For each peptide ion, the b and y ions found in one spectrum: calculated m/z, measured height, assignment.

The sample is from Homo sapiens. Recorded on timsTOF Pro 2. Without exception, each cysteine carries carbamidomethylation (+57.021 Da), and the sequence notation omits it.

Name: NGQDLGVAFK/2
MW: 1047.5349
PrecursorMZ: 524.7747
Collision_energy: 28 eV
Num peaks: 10
294.181 42 y(2)
300.130 24 b(3)
365.218 66 y(3)
415.157 57 b(4)
521.308 38 y(5)
634.392 43 y(6)
684.331 38 b(7)
749.419 100 y(7)
877.478 40 y(8)
934.499 47 y(9)

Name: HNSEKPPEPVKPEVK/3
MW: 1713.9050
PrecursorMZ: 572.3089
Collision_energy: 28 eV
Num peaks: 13
460.217 98 b(8)^2+
468.184 65 b(4)
508.743 70 b(9)^2+
511.798 77 y(9)^2+
560.324 98 y(10)^2+
596.279 27 b(5)
600.372 98 y(5)
622.325 69 b(11)^2+
735.373 94 b(13)^2+
789.430 75 y(14)^2+
796.493 100 y(7)
925.535 42 y(8)
1119.641 68 y(10)

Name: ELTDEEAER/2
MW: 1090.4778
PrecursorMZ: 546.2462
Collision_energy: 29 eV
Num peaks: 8
304.162 43 y(2)
344.182 62 b(3)
375.199 93 y(3)
504.241 100 y(4)
633.284 59 y(5)
748.311 87 y(6)
849.358 91 y(7)
962.443 29 y(8)